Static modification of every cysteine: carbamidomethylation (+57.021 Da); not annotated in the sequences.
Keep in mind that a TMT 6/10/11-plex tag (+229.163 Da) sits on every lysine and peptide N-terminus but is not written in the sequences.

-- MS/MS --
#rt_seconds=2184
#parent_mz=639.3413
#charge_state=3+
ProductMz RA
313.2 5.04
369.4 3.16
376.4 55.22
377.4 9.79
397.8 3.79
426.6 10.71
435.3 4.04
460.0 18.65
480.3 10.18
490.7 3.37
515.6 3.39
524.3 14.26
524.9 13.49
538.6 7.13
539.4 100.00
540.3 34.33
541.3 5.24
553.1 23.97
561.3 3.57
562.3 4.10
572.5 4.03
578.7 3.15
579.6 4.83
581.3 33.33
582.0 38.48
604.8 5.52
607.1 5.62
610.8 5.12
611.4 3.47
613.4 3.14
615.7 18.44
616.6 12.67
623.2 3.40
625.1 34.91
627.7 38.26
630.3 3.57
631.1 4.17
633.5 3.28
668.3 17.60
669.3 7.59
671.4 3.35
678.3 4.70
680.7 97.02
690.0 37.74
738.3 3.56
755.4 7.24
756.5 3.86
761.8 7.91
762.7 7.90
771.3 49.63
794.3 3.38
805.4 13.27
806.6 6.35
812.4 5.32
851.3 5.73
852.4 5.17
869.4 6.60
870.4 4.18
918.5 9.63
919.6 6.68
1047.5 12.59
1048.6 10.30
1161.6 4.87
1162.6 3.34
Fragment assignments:
376.4 → y1+
539.4 → y2+
668.3 → y3+
755.4 → y4+
812.4 → y5+
869.4 → y6+
435.3 → y6++
480.3 → b2+
805.4 → b5+
918.5 → b6+
460.0 → b6++
1047.5 → b7+
524.3 → b7++
553.1 → b8++
1161.6 → b9+
581.3 → b9++
625.1 → b10++
771.3 → b12++
615.7 → b10-H2O++
426.6 → y6-H2O++ or y6-NH3++
377.4 → y1+ 13C
540.3 → y2+ 13C
669.3 → y3+ 13C
756.5 → y4+ 13C
870.4 → y6+ 13C
919.6 → b6+ 13C
1048.6 → b7+ 13C
1162.6 → b9+ 13C
Putative IDs: {"SYPLDLEGGSEYK": "99%"}
Elemental formula: C81[13C]8H136N16[15N]2O28
Calculated monoisotopic mass: 1914.9981 Da
Intensity explained: 59%
Organism: Homo sapiens
Order not fixed by the main ion series: S1-Y2, P3-D5

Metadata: The sample derives from Homo sapiens. Sample details: material: cells (streptavidin-enriched proximity-labeled proteins); genotype: doxycycline-inducible AT1R-APEX overexpression; extract: biotin-streptavidin enrichment; method: TMT multiplexed labeling, Orbitrap. The proteins underwent trypsin digestion. The data were collected using CID fragmentation. Fragment m/z values are accurate only to about 0.5.